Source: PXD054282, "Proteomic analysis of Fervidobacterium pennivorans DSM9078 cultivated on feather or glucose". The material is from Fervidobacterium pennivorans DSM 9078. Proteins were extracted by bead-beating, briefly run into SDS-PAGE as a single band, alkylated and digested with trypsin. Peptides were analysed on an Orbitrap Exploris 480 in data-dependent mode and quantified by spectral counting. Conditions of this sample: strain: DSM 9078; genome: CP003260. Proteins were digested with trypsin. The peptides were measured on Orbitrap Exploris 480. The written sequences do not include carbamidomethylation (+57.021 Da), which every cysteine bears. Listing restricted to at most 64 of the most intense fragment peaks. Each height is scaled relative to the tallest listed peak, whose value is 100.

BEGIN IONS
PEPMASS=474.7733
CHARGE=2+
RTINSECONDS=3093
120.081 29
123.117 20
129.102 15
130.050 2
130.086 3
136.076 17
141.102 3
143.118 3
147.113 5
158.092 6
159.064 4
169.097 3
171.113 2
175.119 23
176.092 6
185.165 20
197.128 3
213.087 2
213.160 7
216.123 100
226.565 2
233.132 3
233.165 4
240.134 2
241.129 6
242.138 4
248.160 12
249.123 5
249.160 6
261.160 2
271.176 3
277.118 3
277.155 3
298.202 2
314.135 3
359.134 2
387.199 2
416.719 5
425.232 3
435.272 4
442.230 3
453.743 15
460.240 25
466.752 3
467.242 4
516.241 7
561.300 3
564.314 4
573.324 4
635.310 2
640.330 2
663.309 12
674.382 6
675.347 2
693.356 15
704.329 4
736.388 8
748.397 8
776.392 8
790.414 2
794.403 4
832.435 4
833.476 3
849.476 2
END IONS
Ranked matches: {"VLYIPDTK": "confident"}
Theoretical neutral mass: 947.5328 Da
Precursor error: -0.8 ppm
Backbone bonds with an ion: 6 of 7
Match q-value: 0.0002
Source protein: DUF218 domain-containing protein (Ferpe_1901, H9UEK7)
Protein's organism: Fervidobacterium pennivorans
Precursor neutral mass: 947.532 Da
Residues whose order the peaks leave open: P5-D6
Ion assignments:
- 129.102: y1-H2O
- 130.086: y1-NH3
- 136.076: Y immonium
- 147.113: y1
- 185.165: a2
- 213.160: b2
- 248.160: y2
- 314.135: int PDT
- 442.230: y4-H2O
- 460.240: y4
- 573.324: y5
- 736.388: y6
- 849.476: y7